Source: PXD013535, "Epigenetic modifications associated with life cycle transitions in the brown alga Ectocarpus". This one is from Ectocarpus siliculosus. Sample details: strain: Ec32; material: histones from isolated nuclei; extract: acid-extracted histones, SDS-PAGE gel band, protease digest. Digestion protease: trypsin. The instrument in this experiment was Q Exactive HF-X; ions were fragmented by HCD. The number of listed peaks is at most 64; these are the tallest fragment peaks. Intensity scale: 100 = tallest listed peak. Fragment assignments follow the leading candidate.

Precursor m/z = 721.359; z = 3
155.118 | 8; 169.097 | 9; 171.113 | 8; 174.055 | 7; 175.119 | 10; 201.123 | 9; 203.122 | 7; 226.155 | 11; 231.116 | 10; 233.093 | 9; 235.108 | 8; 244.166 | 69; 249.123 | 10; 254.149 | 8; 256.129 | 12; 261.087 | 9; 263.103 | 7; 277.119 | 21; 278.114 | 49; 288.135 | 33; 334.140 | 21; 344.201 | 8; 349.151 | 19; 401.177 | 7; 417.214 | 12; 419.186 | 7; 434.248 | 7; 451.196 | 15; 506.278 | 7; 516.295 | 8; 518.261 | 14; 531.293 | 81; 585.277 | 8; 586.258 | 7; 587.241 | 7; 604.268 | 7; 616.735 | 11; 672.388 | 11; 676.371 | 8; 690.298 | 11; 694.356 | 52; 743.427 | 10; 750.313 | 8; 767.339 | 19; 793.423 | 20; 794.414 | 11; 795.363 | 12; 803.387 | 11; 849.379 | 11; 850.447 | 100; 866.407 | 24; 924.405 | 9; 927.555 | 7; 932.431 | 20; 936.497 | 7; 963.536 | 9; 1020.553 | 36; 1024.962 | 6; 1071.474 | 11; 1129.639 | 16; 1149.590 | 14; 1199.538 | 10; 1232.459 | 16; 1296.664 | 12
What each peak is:
  169.097 int AP
  171.113 int GI
  226.155 y2-H2O
  244.166 y2
  249.123 int FE-CO
  256.129 int PAS
  261.087 b2-NH3
  277.119 int FE
  278.114 b2
  288.135 int PW(+3.99)
  334.140 int FEG
  349.151 b3
  417.214 y3-NH3
  451.196 int YPW(+3.99)
  518.261 int PASYV
  531.293 y4
  586.258 b6-H2O
  587.241 b6-NH3
  604.268 b6
  694.356 y5
  750.313 b7-NH3
  767.339 b7
  793.423 y6
  849.379 b8-NH3
  850.447 y7
  866.407 b8
  963.536 y8
  1020.553 y9
  1149.590 y10
  1199.538 b11
  1296.664 y11
Assignment: YNAPASYVFEGIGVYPW(+3.99)PK
Confidence: probable, 90%
Close rivals: none in contention
PTMs: oxidation to kynurenine on W17; Calculated monoisotopic mass: 2161.0520 Da; Share of listed intensity explained: 70%; Backbone bonds with an ion: 13 of 18; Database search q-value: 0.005; Protein: Uncharacterized protein (Esi_0103_0021, D8LCE7); Protein positions: 63-81; Protein's organism: Ectocarpus siliculosus; Neutral mass: 2161.055 Da; Order not shown by the fragments: Y1-N2, P4-S6, P16-W17, P18-K19